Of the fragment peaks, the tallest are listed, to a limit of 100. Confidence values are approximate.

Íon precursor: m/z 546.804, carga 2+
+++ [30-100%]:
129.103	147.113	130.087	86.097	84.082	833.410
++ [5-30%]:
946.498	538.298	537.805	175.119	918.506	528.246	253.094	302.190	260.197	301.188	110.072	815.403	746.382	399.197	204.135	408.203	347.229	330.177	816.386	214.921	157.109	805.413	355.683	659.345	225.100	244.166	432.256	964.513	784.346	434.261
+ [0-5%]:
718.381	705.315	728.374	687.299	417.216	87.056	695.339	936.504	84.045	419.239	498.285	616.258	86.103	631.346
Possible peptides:
* RTVSQSSSLK - 99%
Formula: C44H81N15O17; Calculated monoisotopic mass: 1091.5935 Da; Cleavages seen: 5 of 9; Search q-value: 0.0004; Source protein: AF4/FMR2 family member 4 (Aff4, Q9ESC8); Organism: Mus musculus; Measured neutral mass: 1091.593 Da; Residues whose order the peaks leave open: T2-S6
Matched peaks: [(84.045, "immonium Q-NH3"), (84.082, "immonium K-NH3"), (86.097, "immonium L/I"), (129.103, "y1-H2O"), (130.087, "y1-NH3"), (147.113, "y1"), (260.197, "y2"), (330.177, "b6^2+"), (347.229, "y3"), (408.203, "b8-H2O^2+"), (417.216, "b8^2+"), (434.261, "y4"), (537.805, "p-H2O^2+"), (538.298, "p-NH3^2+"), (631.346, "y6-H2O"), (659.345, "b6"), (718.381, "y7-H2O"), (728.374, "b7-H2O"), (746.382, "b7"), (805.413, "a8"), (815.403, "b8-H2O"), (816.386, "b8-NH3"), (833.410, "b8"), (918.506, "a9"), (936.504, "y9"), (946.498, "b9")]

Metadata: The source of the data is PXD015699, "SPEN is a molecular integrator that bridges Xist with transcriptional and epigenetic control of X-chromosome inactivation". Taxon: Mus musculus. Conditions of this sample: material: nuclear extract; extract: GFP-trap immunoprecipitate. Proteins were cut into peptides with trypsin. MS/MS on Q Exactive HF-X, fragmentation by HCD.